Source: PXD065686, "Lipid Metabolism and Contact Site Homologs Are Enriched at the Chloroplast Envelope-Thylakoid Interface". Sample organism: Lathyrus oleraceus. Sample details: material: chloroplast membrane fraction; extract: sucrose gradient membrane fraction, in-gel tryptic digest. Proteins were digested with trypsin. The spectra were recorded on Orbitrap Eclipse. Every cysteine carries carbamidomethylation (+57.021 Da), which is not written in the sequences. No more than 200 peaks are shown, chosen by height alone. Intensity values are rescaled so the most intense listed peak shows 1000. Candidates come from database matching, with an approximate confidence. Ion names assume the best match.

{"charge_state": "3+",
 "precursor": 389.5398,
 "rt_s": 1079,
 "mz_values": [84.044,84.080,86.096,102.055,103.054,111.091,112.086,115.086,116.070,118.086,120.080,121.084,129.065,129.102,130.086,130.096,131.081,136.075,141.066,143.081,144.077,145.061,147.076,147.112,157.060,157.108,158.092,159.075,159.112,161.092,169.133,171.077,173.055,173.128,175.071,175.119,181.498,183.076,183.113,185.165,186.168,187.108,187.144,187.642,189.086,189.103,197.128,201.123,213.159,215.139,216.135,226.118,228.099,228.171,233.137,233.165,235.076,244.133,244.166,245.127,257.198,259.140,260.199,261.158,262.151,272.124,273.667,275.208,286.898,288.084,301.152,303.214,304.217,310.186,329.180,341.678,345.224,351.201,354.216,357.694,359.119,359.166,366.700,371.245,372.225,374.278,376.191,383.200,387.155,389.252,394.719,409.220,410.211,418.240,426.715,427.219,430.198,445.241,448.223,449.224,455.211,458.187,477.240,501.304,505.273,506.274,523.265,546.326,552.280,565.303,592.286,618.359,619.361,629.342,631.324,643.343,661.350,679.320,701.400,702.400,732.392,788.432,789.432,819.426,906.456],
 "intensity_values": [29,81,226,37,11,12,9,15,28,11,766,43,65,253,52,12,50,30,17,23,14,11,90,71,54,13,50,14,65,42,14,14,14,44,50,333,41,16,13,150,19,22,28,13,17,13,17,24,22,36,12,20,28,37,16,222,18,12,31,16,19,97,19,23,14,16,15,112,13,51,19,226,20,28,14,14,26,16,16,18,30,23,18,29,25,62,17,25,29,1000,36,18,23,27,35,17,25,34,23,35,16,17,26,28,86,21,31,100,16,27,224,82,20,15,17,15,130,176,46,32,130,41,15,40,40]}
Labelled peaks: y1 +K at 147.112, y2 +K at 275.208, y3 +V at 374.278, y3^2 at 187.642, y5 +GD at 546.326, y5^2 at 273.667, y6 +D at 661.350, y7 +A at 732.392, y7^2 at 366.700, y8 +S at 819.426, y8^2 at 410.211, y9 +S at 906.456, b2 +FL at 261.158, y1-18 at 129.102, y1-17 at 130.086, y2-18 at 257.198, y6-18 at 643.343, y7-18^2 at 357.694, a2 at 233.165, int. GDV at 272.124, int. DGD at 288.084, int. ADGD at 359.119, int. DGDV at 387.155, imm. K-17 at 84.080, imm. L/I at 86.096, imm. F at 120.080, imm. F iso1 at 121.084
Rank 1: FLSSADGDVKK 0.99
Modified residues: none
Elemental formula: C51H83N13O18
Theoretical neutral mass: 1165.5979 Da
Precursor mass error: -0.3 ppm
Explained intensity: 36%
Cleavages seen: 8 of 10
Protein match: Pentatricopeptide repeat-containing protein (KIW84_014756, A0A9D5BNI2)
Location: 518-528